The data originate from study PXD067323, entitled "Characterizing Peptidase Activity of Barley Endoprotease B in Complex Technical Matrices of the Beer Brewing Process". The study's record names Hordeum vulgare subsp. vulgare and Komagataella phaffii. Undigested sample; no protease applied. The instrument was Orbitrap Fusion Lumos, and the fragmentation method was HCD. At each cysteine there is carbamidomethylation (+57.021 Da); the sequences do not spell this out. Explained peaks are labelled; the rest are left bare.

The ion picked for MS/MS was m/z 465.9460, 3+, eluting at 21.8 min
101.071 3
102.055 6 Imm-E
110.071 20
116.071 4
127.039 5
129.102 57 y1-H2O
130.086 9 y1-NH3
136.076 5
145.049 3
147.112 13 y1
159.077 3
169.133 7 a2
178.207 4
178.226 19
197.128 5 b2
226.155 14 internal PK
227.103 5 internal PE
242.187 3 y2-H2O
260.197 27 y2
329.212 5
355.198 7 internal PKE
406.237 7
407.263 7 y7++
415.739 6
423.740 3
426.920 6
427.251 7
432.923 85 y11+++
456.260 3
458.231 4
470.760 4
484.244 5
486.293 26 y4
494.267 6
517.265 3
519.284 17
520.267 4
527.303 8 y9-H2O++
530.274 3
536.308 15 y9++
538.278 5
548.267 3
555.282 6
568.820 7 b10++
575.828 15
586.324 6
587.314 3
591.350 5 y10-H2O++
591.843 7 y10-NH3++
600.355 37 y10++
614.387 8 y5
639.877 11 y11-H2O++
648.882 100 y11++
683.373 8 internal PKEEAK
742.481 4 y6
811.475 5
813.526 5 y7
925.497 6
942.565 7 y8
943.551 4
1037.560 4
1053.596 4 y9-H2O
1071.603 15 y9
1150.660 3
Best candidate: VPKEEAKKPEIK (almost certain, 99%)
PTMs: none
Formula: C63H110N16O19
Calculated mass: 1394.8133 Da
Precursor error: +2.0 ppm
Bonds covered: 10 of 11
Species: Hordeum vulgare
Observed mass: 1394.816 Da